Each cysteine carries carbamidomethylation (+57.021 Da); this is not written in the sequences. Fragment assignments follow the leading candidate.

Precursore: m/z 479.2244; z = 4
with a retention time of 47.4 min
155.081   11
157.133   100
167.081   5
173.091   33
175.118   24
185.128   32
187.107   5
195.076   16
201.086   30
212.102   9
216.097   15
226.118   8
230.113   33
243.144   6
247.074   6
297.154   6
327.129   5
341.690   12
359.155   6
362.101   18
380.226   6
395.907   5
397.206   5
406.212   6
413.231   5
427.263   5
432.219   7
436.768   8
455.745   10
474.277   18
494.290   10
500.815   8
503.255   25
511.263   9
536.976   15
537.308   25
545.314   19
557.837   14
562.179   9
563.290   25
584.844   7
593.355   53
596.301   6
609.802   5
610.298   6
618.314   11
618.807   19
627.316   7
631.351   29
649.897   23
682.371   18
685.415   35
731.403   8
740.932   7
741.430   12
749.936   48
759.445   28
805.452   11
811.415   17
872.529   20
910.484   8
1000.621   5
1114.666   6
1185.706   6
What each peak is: 175.12 -> y(1)+, 474.28 -> y(4)+, 545.31 -> y(5)+, 682.37 -> y(6)+, 341.69 -> y(6)++, 811.42 -> y(7)+, 406.21 -> y(7)++, 910.48 -> y(8)+, 455.75 -> y(8)++, 563.29 -> y(10)++, 627.32 -> y(11)++, 201.09 -> b(2)+, 562.18 -> b(5)+, 397.21 -> y(7)-H2O++, 511.26 -> y(9)-NH3++, 618.31 -> y(11)-H2O++, 618.81 -> y(11)-NH3++, 173.09 -> a(2)+, 362.10 -> int. MDD
Assignment: AEMDDVQSQVEHAGKNR, 0.99
Neutral mass: 1912.868 Da | Residues the ladder does not order: A1-E2, M3-D5, S8-Q9, G14-N16

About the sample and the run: Species in the dataset: Homo sapiens and Doryteuthis pealeii. The proteins were cleaved with trypsin. Instrument = Orbitrap Exploris 480; fragmentation = HCD.